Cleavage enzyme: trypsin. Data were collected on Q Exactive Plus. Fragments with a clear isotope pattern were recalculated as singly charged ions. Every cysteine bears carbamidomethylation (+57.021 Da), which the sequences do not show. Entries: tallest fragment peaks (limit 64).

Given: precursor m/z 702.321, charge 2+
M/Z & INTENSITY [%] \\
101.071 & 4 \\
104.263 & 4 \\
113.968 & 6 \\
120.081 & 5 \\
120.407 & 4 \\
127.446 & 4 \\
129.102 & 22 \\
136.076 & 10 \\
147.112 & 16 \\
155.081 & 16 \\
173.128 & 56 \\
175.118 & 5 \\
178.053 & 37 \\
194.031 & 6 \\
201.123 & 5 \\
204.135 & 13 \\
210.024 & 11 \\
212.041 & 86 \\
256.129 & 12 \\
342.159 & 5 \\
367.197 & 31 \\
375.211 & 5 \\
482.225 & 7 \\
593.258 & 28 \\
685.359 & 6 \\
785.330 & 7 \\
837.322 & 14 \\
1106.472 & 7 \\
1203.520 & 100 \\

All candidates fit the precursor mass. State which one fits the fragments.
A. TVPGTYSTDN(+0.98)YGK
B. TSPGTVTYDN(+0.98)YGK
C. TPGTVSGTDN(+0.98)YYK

Option A. Looking at matched b and y ions, we get 8 for A, 4 for B and 2 for C.

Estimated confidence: firm
Peak labels:
147.112 → y1
204.135 → y2
367.197 → y3
482.225 → y4
785.330 → y7
1106.472 → y10
1203.520 → y11
201.123 → b2
129.102 → y1-H2O
593.258 → y11-H2O^2
173.128 → a2
155.081 → internal-PG
256.129 → internal-PGT
136.076 → imm. Y